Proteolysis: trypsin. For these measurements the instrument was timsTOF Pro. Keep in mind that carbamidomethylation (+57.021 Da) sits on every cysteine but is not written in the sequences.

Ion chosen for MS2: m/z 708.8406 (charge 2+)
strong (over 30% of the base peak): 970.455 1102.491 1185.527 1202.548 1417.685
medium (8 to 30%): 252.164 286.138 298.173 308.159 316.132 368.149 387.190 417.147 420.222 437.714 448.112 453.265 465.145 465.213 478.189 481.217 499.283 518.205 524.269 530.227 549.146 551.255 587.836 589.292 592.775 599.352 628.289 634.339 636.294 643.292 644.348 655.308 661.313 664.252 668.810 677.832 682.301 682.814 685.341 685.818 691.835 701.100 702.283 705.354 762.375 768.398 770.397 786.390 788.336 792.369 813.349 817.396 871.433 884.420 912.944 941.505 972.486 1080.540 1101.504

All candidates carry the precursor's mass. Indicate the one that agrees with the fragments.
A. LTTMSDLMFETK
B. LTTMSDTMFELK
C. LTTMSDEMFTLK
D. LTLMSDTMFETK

Final answer: A, LTTMSDLMFETK.

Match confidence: almost certain
Peaks accounted for: 298.173 = b3-H2O, 524.269 = y4, 551.255 = y9^2, 592.775 = y10-H2O^2, 643.292 = y11-H2O^2, 655.308 = y5, 762.375 = b7, 768.398 = y6, 970.455 = y8, 1101.504 = y9, 1185.527 = y10-NH3, 1202.548 = y10